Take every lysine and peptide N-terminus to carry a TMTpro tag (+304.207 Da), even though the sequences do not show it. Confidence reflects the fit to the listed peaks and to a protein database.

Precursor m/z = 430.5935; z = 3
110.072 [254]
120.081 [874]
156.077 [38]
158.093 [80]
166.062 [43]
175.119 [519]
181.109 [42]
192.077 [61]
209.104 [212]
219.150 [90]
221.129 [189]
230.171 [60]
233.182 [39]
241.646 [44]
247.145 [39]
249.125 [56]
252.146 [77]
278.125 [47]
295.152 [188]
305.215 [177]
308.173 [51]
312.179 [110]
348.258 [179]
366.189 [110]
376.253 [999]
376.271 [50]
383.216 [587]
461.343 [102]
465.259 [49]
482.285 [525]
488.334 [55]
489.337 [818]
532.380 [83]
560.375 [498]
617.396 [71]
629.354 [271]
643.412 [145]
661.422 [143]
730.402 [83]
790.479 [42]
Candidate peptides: {"ALATFVAHR": "99%"}
PTMs: only the fixed ones | Theoretical neutral mass: 1288.7576 Da | Mass error: +0.8 ppm | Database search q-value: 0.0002 | Source protein: Acyl-coenzyme A thioesterase 11 (Acot11, Q8VHQ9) | Organism: Mus musculus | Neutral mass: 1288.759 Da
Fragment ions: imm. H at 110.072; imm. F at 120.081; y(1)-17 at 158.093; y(1) at 175.119; AH-28 internal at 181.109; AH internal at 209.104; FV-28 internal at 219.150; TF-28 internal at 221.129; y(4)^2+ at 241.646; FV internal at 247.145; TF internal at 249.125; y(2)-17 at 295.152; cleaved tag at 305.215; VAH internal at 308.173; y(2) at 312.179; a(1) at 348.258; y(3)-17 at 366.189; b(1) at 376.253; y(3) at 383.216; a(2) at 461.343; y(4)-17 at 465.259; y(4) at 482.285; b(2) at 489.337; a(3) at 532.380; b(3) at 560.375; y(5) at 629.354; b(4)-18 at 643.412; b(4) at 661.422; y(6) at 730.402; b(5)-18 at 790.479

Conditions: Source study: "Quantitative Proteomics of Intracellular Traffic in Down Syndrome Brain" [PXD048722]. Organism of origin: Mus musculus. Sample conditions: strain: Ts65Dn x B6C3F1 offspring; material: cerebral cortex synaptic fraction; extract: Triton-insoluble synaptic fraction. Digestion enzyme: trypsin. Acquired on Orbitrap Fusion.